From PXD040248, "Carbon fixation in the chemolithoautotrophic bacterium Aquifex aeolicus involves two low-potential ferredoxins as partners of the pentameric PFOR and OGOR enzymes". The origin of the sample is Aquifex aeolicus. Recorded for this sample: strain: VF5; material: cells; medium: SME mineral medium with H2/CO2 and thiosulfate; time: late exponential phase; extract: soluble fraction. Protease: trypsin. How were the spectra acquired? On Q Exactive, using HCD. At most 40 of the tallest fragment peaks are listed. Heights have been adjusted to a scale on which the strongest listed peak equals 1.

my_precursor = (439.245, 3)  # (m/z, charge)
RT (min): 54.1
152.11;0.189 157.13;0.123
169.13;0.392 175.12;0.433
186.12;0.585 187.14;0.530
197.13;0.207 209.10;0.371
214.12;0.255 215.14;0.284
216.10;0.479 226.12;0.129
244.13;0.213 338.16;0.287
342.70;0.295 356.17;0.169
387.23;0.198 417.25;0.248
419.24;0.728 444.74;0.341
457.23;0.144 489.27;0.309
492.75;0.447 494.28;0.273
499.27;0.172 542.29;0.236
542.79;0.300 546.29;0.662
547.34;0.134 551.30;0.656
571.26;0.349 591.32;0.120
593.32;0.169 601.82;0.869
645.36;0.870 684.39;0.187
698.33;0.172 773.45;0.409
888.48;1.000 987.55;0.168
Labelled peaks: 175.12 -> y1, 417.25 -> y3, 546.29 -> y4, 645.36 -> y5, 773.45 -> y6, 387.23 -> y6++, 888.48 -> y7, 444.74 -> y7++, 987.55 -> y8, 494.28 -> y8++, 551.30 -> y9++, 601.82 -> y10++, 215.14 -> b2, 542.29 -> y9-H2O++, 542.79 -> y9-NH3++, 197.13 -> b2-H2O, 187.14 -> a2, 186.12 -> internal NV-CO, 214.12 -> internal NV, 216.10 -> internal TN, 244.13 -> internal DK
Top candidate: LTNVDKVELER
Reliability: almost certain, 99%
Mods: none
Chemical formula: C56H98N16O20
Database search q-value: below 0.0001
Source protein: Carbamoyl phosphate synthase large chain, N-terminal section (carB1, O67869)
Organism: Aquifex aeolicus
Neutral mass: 1314.713 Da
Likely interfering peptide: HAFTNPVANDHKPFR/4 at m/z 438.47, with 209.10 -> b2, 356.17 -> b3, 419.24 -> y3, 547.34 -> y4, 571.26 -> b5, 684.39 -> y5